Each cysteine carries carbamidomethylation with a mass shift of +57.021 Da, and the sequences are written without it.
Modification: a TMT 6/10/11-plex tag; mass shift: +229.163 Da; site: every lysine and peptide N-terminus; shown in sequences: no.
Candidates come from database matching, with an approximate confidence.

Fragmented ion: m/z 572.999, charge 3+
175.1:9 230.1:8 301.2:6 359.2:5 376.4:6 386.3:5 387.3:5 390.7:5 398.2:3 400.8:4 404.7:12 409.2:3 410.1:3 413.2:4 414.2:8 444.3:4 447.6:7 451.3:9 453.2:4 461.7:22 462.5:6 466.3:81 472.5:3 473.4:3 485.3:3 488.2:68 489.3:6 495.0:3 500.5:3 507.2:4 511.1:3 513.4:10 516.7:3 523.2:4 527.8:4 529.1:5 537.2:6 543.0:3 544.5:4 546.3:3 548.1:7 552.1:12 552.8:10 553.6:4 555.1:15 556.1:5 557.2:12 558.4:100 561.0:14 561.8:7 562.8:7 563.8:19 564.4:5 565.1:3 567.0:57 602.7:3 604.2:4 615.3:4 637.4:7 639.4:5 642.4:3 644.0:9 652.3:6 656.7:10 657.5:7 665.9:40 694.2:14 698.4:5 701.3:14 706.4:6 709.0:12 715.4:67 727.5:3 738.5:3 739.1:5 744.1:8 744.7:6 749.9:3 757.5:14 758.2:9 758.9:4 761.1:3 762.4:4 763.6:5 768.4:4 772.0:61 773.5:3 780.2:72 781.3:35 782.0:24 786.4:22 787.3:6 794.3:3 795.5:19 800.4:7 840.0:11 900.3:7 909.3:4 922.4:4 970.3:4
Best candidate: ALVGSENPPLTVIR, carrying a sodium ion in place of a proton (+21.982 Da) at an undetermined site
Posterior probability: 90%
Source protein: Ras GTPase-activating-like protein IQGAP2 (Iqgap2, Q3UQ44); Position in protein: 772-785
Ion assignments: 488.2 y4, 715.4 b12(2+), 772.0 b13(2+), 567.0 p-18(3+), 665.9 b11(2+), 461.7 b7(2+), 795.5 y7, 709.0 y13(2+), 513.4 b3, 175.1 y1, 414.2 b2, 489.3 y4+i, 386.3 a2, 698.4 y6, 922.4 b7, 485.3 a3

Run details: This sample is of Mus musculus origin. Digestion of the proteins employed trypsin. For these measurements the instrument was Orbitrap Fusion Lumos and fragmentation was done by CID. Fragment m/z values are accurate only to about 0.5.